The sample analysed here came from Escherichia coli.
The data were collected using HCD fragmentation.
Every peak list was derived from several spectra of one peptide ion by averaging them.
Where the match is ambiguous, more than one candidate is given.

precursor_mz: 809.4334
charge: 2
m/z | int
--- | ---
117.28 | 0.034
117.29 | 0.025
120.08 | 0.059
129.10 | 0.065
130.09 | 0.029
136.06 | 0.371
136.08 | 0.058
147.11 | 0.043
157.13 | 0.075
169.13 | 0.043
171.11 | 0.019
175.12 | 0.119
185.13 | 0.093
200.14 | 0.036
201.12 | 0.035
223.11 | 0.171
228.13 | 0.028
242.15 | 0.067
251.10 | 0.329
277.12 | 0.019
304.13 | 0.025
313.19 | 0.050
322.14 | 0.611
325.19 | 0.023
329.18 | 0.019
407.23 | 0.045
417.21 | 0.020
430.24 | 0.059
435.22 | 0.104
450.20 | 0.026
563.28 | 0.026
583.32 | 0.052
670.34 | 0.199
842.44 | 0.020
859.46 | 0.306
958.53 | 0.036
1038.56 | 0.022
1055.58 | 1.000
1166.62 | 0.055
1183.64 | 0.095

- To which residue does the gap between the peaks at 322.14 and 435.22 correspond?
  For a gap of 113.08, the match is leucine or isoleucine (L/I), with residue mass 113.08.

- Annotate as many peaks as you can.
  m/z 175.12: y1+
m/z 859.46: y8+
m/z 430.24: y8++
m/z 958.53: y9+
m/z 1055.58: y10+
m/z 1183.64: y11+
m/z 251.10: b2+
m/z 322.14: b3+
m/z 435.22: b4+
m/z 563.28: b5+
m/z 842.44: y8-NH3+
m/z 1038.56: y10-NH3+
m/z 1166.62: y11-NH3+
m/z 583.32: y11-H2O++
m/z 304.13: b3-H2O+
m/z 417.21: b4-H2O+
m/z 223.11: a2+
m/z 407.23: a4+
m/z 157.13: int AL-CO
m/z 185.13: int AL
m/z 201.12: int SI
m/z 242.15: int LQ
m/z 313.19: int ALQ
m/z 325.19: int QPV
m/z 136.08: imm. Y

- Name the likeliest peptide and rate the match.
  - SYALQPVPSTQASIR (very strong)